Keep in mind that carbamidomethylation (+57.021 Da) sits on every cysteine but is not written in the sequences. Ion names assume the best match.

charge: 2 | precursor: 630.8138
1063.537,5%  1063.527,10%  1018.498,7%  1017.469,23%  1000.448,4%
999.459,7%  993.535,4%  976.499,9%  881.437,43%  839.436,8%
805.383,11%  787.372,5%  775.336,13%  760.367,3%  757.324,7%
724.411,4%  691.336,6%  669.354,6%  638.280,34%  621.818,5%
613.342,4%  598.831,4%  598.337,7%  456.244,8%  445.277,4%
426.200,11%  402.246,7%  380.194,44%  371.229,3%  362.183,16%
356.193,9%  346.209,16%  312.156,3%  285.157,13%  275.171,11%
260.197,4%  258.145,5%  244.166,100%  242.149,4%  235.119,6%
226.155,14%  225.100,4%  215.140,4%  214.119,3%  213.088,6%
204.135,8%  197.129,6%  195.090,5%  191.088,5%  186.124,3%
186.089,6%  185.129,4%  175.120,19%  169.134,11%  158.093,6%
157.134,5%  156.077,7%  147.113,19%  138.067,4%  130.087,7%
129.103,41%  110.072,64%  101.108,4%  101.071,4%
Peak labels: 101.11 Imm-K | 110.07 Imm-H | 129.10 y1-H2O | 130.09 y1-NH3 | 147.11 y1 | 186.12 int. VN-CO | 213.09 int. PD | 214.12 int. VN | 215.14 a2 | 226.16 y2-H2O | 235.12 int. HP | 244.17 y2 | 312.16 int. PDV | 362.18 b3-H2O | 380.19 b3 | 426.20 int. PDVN | 456.24 y4 | 621.82 p-H2O²⁺ | 638.28 int. PDVNPD | 669.35 y6 | 691.34 b6 | 787.37 b7-H2O | 805.38 b7 | 881.44 y8 | 999.46 b9-H2O | 1000.45 b9-NH3 | 1017.47 b9 | 1018.50 y9
Likeliest peptide: ELHPDVNPDPK 99%
Modified residues: none
Calculated mass: 1259.6146 Da
Share of listed intensity explained: 67%
Backbone bonds with an ion: 7 of 10
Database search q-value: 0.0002
From protein: Chaperone protein DnaJ (dnaJ2, A0ABY3Z798)
Protein positions: 30-40
Taxon: Streptomyces rimosus
Precursor neutral mass: 1259.613 Da

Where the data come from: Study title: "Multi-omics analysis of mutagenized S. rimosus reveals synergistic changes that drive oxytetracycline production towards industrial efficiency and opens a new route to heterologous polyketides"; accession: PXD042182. Taxonomy: Streptomyces rimosus subsp. rimosus. The sample: material: cells. Digestion: trypsin. Acquired on Q Exactive HF. Fragment peaks have been charge-reduced to 1+ wherever their charge could be determined.